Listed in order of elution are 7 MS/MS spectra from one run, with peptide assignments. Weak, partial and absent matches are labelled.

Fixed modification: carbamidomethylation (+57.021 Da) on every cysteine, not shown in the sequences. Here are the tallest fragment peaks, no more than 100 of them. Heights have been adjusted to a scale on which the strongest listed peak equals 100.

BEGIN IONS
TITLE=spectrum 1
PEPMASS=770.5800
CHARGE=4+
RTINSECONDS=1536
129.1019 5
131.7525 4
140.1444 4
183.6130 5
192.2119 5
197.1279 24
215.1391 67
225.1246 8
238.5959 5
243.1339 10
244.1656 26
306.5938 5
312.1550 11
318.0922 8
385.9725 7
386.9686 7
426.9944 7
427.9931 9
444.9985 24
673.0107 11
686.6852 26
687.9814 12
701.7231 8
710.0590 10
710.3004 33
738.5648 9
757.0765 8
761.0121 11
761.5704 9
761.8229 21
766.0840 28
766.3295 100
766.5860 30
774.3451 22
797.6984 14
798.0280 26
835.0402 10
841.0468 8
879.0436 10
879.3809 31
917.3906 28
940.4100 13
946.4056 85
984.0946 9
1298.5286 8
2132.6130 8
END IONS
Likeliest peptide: EISDDEAEEEKGEKEEEDKDDEEKPK - 90%
Fragment matches: 129.10 [y1-H2O] | 215.14 [a2] | 225.12 [b2-H2O] | 243.13 [b2] | 244.17 [y2] | 312.16 [b3-H2O] | 318.09 [int(SDD)] | 687.98 [y17+++] | 766.08 [prec-H2O++++] | 766.33 [prec-NH3++++] | 766.59 [prec-NH3++++ M+1] | 797.70 [y20+++] | 798.03 [y20+++ M+1] | 879.04 [y22+++] | 917.39 [y23+++] | 946.41 [y24+++] | 984.09 [y25+++]

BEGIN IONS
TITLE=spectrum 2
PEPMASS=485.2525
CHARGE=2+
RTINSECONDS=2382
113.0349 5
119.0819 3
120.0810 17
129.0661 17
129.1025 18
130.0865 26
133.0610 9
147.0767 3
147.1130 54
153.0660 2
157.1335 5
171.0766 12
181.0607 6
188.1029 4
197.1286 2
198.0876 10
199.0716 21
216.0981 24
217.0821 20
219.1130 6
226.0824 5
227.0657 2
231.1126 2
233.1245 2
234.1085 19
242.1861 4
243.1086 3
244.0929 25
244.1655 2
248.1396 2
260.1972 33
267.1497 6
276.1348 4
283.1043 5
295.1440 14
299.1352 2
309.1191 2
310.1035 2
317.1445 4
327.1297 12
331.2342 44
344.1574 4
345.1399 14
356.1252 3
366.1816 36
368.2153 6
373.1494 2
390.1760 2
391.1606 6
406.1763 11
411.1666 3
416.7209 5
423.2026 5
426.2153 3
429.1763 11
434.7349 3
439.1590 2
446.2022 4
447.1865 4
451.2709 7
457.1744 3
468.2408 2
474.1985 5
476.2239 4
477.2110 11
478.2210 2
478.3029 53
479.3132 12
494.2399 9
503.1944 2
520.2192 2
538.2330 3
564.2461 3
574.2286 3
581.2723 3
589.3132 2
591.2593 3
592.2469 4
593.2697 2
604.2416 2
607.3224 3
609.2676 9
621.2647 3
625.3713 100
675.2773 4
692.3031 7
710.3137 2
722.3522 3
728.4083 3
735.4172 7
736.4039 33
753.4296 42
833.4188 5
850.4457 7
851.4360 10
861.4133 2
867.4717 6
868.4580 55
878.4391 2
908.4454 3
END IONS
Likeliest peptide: TN(deam)QFFAIK - 99%
Fragment matches: 120.08 [imm. F] | 129.10 [y1-H2O] | 130.09 [y1-NH3] | 147.11 [y1] | 199.07 [b2-H2O] | 216.10 [int(N(deam)Q-CO)] | 217.08 [b2] | 219.11 [int(FA)] | 242.19 [y2-H2O] | 244.09 [int(N(deam)Q)] | 248.14 [int(QF-CO)] | 260.20 [y2] | 267.15 [int(FF-CO)] | 276.13 [int(QF)] | 295.14 [int(FF)] | 317.14 [a3] | 327.13 [b3-H2O] | 331.23 [y3] | 345.14 [b3] | 366.18 [int(FFA)] | 391.16 [int(N(deam)QF)] | 423.20 [int(QFF)] | 426.22 [y7-NH3++] | 434.73 [y7++] | 474.20 [b4-H2O] | 478.30 [y4] | 494.24 [int(QFFA)] | 538.23 [int(N(deam)QFF)] | 621.26 [b5-H2O] | 625.37 [y5] | 692.30 [b6-H2O] | 710.31 [b6] | 736.40 [y6-NH3] | 753.43 [y6] | 851.44 [y7-NH3] | 868.46 [y7]

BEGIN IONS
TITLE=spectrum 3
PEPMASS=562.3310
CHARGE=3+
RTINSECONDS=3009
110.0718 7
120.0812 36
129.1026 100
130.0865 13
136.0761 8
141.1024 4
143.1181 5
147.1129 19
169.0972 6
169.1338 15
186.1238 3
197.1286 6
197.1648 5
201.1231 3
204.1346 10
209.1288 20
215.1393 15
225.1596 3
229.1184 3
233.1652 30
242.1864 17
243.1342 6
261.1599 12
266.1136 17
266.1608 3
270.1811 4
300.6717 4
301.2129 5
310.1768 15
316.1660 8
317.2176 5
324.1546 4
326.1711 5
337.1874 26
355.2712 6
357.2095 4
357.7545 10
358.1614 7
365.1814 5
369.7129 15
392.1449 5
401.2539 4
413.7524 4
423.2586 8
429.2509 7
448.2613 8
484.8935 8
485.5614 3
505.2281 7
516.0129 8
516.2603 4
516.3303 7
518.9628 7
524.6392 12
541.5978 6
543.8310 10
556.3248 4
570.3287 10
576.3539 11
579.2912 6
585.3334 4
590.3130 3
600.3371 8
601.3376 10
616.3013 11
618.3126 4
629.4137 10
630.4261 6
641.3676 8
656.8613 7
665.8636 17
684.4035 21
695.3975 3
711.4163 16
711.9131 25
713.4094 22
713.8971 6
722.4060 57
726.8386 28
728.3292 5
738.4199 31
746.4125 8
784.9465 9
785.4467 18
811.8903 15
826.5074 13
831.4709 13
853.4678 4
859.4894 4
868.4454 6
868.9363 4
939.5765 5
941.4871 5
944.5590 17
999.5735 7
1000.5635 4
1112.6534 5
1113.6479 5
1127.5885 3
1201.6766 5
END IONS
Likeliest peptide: LKIEDFILHKMLGK - 99%
Fragment matches: 110.07 [imm. H] | 120.08 [imm. F] | 129.10 [y1-H2O] | 130.09 [y1-NH3] | 147.11 [y1] | 169.13 [b3-H2O++] | 186.12 [y2-H2O] | 204.13 [y2] | 225.16 [b2-NH3] | 242.19 [b2] | 317.22 [y3] | 355.27 [b3] | 357.21 [y6++] | 358.16 [int(IED)] | 392.14 [int(EDF)] | 413.75 [y7++] | 448.26 [y4] | 505.23 [int(IEDF)] | 524.64 [y13+++] | 543.83 [y9++] | 556.32 [prec-H2O+++] | 576.35 [y5] | 601.34 [y10++] | 656.86 [y11-H2O++] | 665.86 [y11++] | 713.41 [y6] | 713.90 [y12-NH3++] | 722.41 [y12++] | 746.41 [b6] | 826.51 [y7] | 859.49 [b7] | 939.58 [y8] | 1201.68 [y10]

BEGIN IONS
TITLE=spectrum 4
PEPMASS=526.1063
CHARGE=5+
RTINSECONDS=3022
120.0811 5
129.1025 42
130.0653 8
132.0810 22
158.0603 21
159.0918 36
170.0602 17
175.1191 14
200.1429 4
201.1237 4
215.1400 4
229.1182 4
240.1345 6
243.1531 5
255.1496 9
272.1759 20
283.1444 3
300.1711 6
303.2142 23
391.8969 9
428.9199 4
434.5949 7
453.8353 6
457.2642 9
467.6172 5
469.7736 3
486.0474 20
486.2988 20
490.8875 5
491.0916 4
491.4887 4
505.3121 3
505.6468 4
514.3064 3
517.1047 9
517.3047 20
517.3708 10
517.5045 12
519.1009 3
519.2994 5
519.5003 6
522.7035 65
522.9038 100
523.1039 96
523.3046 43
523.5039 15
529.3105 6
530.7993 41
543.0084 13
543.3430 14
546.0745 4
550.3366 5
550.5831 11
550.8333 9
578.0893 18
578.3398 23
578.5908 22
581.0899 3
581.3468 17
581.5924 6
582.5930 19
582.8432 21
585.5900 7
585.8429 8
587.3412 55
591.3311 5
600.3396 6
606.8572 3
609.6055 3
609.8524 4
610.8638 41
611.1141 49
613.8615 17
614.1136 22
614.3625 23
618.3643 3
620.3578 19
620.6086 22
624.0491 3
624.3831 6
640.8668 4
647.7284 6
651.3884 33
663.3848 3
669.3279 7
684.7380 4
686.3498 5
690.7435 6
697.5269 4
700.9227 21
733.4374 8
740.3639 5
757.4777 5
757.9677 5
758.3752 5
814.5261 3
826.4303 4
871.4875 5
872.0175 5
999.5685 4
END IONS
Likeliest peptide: WLEKEAKDLLVKLFVREPEKR - 99%
Fragment matches: 120.08 [imm. F] | 159.09 [imm. W] | 175.12 [y1] | 272.18 [a2] | 300.17 [b2] | 303.21 [y2] | 391.90 [y9+++] | 434.59 [y10+++] | 457.26 [y7++] | 467.62 [y11+++] | 505.31 [y12+++] | 505.65 [y12+++ M+1] | 522.70 [prec-NH3^5] | 522.90 [prec-NH3^5 M+1] | 523.10 [prec-NH3^5 M+2] | 523.30 [prec-NH3^5 M+3] | 529.31 [y4] | 530.80 [y8++] | 543.01 [y13+++] | 543.34 [y13+++ M+1] | 578.34 [y9-H2O++] | 581.35 [y14+++] | 587.34 [y9++] | 624.05 [y15+++] | 624.38 [y15+++ M+1] | 647.73 [y16+++] | 651.39 [y10++] | 669.33 [b5-NH3] | 686.35 [b5] | 690.74 [y17+++] | 700.92 [y11++] | 733.44 [y18+++] | 740.36 [b6-NH3]

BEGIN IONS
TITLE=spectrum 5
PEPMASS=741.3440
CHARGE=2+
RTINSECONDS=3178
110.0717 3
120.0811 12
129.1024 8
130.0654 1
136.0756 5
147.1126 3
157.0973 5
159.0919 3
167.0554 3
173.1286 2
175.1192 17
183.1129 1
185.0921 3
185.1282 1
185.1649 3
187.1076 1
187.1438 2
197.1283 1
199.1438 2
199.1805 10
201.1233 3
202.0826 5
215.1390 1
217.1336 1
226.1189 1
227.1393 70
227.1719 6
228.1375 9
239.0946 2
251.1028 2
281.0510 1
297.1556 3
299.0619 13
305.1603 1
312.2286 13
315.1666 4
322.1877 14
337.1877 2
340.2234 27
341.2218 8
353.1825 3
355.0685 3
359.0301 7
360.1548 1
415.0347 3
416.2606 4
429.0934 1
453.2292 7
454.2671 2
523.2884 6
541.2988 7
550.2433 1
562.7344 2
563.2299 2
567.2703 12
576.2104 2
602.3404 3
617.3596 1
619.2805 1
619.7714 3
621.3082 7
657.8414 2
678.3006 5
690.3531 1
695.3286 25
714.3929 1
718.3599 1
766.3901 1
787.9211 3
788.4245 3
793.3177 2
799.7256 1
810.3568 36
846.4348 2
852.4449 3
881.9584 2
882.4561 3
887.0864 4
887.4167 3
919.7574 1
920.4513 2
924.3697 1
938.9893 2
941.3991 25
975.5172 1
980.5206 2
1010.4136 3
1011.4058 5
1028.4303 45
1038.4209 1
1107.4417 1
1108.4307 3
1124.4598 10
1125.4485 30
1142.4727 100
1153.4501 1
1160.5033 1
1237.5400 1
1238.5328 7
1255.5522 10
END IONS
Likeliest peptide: (ac)-ALINSMDQNMFR - 99%
Fragment matches: 120.08 [imm. F] | 175.12 [y1] | 199.14 [a2] | 202.08 [int(NS)] | 227.14 [b2] | 297.16 [int(INS-H2O)] | 305.16 [y2-NH3] | 312.23 [a3] | 315.17 [int(INS)] | 322.19 [y2] | 340.22 [b3] | 453.23 [y3] | 454.27 [b4] | 523.29 [b5-H2O] | 541.30 [b5] | 550.24 [y4-NH3] | 562.73 [y9-H2O++] | 563.23 [y9-NH3++] | 567.27 [y4] | 619.28 [y10-H2O++] | 619.77 [y10-NH3++] | 678.30 [y5-NH3] | 695.33 [y5] | 810.36 [y6] | 924.37 [y7-NH3] | 941.40 [y7] | 1010.41 [y8-H2O] | 1011.41 [y8-NH3] | 1028.43 [y8] | 1124.46 [y9-H2O] | 1125.45 [y9-NH3] | 1142.47 [y9] | 1160.50 [b10] | 1237.54 [y10-H2O] | 1238.53 [y10-NH3] | 1255.55 [y10]

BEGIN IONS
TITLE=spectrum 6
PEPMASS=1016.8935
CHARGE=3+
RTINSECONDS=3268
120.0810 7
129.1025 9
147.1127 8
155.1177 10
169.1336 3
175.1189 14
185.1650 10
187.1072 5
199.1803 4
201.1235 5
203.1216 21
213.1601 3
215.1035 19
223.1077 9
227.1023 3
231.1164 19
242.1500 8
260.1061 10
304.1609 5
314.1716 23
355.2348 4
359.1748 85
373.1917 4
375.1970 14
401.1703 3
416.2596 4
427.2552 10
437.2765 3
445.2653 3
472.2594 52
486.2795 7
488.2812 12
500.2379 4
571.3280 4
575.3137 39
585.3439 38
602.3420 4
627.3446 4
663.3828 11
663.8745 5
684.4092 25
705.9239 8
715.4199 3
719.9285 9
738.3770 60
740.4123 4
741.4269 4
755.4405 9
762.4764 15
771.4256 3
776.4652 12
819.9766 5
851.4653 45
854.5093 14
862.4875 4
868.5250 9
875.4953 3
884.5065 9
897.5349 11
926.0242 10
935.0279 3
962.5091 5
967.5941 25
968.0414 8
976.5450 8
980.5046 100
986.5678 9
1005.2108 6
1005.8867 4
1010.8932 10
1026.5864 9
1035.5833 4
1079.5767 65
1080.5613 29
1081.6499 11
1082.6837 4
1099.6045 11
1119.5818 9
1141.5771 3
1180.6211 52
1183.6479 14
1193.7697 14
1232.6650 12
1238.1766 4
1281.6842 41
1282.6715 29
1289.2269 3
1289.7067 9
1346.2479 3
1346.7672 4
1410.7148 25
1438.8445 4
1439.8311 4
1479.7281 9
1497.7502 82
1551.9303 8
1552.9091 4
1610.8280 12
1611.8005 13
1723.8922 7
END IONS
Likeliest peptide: VMQIIVKGKNVDLISETTVELYSLAER - 99%
Fragment matches: 175.12 [y1] | 185.17 [int(IV-CO)] | 187.11 [int(VD-CO)] | 201.12 [int(IS)] | 203.12 [a2] | 213.16 [int(IV)] | 215.10 [int(VD)] | 231.12 [b2] | 242.15 [int(QI)] | 260.11 [int(MQ)] | 304.16 [y2] | 314.17 [int(LAE)] | 355.23 [int(QII)] | 359.17 [b3] | 373.19 [int(MQI)] | 375.20 [y3] | 472.26 [b4] | 488.28 [y4] | 575.31 [y5] | 585.34 [b5] | 663.38 [b12++] | 684.41 [b6] | 719.93 [b13++] | 738.38 [y6] | 776.47 [b14++] | 819.98 [b15++] | 851.47 [y7] | 875.50 [b16-H2O++] | 884.51 [b16++] | 926.02 [b17-H2O++] | 935.03 [b17++] | 976.55 [b18-H2O++] | 980.50 [y8] | 1010.89 [prec-H2O+++] | 1026.59 [b19-NH3++] | 1079.58 [y9] | 1099.60 [b20++] | 1180.62 [y10] | 1232.67 [y22++] | 1281.68 [y11] | 1410.71 [y12] | 1438.84 [b13] | 1479.73 [y13-H2O] | 1497.75 [y13] | 1551.93 [b14] | 1610.83 [y14] | 1723.89 [y15]

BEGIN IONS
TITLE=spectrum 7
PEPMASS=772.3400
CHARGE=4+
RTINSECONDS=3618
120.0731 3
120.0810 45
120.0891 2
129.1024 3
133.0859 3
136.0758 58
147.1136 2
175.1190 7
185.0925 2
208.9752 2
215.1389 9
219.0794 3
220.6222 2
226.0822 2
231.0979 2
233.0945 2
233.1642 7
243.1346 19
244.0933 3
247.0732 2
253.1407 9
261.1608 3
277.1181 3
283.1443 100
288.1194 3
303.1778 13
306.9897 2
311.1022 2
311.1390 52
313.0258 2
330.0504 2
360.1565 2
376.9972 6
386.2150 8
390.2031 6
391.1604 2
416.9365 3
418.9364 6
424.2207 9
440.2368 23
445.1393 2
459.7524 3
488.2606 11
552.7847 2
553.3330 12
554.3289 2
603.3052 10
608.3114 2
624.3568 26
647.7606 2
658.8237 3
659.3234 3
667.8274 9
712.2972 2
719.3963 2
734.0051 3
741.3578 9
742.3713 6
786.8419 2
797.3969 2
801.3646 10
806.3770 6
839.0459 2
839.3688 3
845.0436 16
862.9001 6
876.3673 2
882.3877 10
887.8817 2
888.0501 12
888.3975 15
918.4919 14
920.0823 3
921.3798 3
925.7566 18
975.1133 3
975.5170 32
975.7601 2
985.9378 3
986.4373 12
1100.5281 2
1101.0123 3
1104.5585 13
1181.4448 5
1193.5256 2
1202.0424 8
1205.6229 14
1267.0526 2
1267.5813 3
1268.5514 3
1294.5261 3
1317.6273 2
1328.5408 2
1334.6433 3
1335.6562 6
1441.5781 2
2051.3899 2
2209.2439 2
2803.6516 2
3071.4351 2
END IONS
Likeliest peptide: YFLEMSDTKDMNEFETEGFFALHQR at M+1 - 70%; or YFLEMSDTKDMN(deam)EFETEGFFALHQR - 20%
Fragment matches, assuming the first: 120.08 [imm. F] | 136.08 [imm. Y] | 175.12 [y1] | 215.14 [int(LE-CO)] | 219.08 [int(MS)] | 220.62 [y3++] | 226.08 [int(NE-H2O)] | 231.10 [int(ET)] | 233.16 [int(FL-CO)] | 243.13 [int(LE)] | 244.09 [int(NE)] | 247.07 [int(DM)] | 261.16 [int(FL)] | 277.12 [int(EF)] | 283.14 [a2] | 288.12 [int(TEG)] | 303.18 [y2] | 311.14 [b2] | 386.22 [y6++] | 390.20 [int(FLE)] | 391.16 [int(NEF)] | 424.22 [b3] | 440.24 [y3] | 459.75 [y7++] | 488.26 [y8++] | 552.78 [y9++] | 603.31 [y10++] | 624.36 [y5] | 658.82 [y11-H2O++] | 659.32 [y11-NH3++] | 667.83 [y11++] | 734.01 [y18+++] | 741.36 [y12++] | 801.36 [y20+++] | 845.04 [y21+++] | 862.90 [y14++] | 876.37 [b14++] | 888.05 [y22+++] | 918.49 [y7] | 925.76 [y23+++] | 975.52 [y8] | 985.94 [y16++] | 986.44 [y16++ M+1] | 1100.53 [y18++] | 1104.56 [y9] | 1205.62 [y10] | 1267.05 [b21++] | 1317.63 [y11-NH3] | 1334.64 [y11] | 1335.66 [y11 M+1]

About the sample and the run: Origin (species): Homo sapiens. The proteins were cleaved with trypsin. Ions fragmented via HCD.